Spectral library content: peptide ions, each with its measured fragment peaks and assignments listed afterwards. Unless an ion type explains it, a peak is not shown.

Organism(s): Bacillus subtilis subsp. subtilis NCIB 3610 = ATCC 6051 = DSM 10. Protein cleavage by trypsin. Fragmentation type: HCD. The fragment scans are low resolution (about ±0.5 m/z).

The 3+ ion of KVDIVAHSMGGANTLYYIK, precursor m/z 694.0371
243.12 (int. 0.44) = y2-NH3
260.22 (int. 0.82) = y2
382.46 (int. 1.00) = b7(2+)
423.26 (int. 0.78) = y3
425.80 (int. 0.82) = b8(2+)
586.17 (int. 0.63) = y4
626.33 (int. 0.70) = b6
640.91 (int. 0.61) = b13(2+)
688.33 (int. 0.45) = precursor-H2O(3+)
691.52 (int. 0.72) = b14(2+)
699.31 (int. 0.33) = y5
728.15 (int. 0.42) = y13(2+)
747.83 (int. 0.44) = b15(2+)
927.23 (int. 0.61) = y17(2+)
1042.54 (int. 0.69) = y9
1099.55 (int. 0.86) = y10
1100.56 (int. 0.40) = y10 isotope
Est. probability: 99%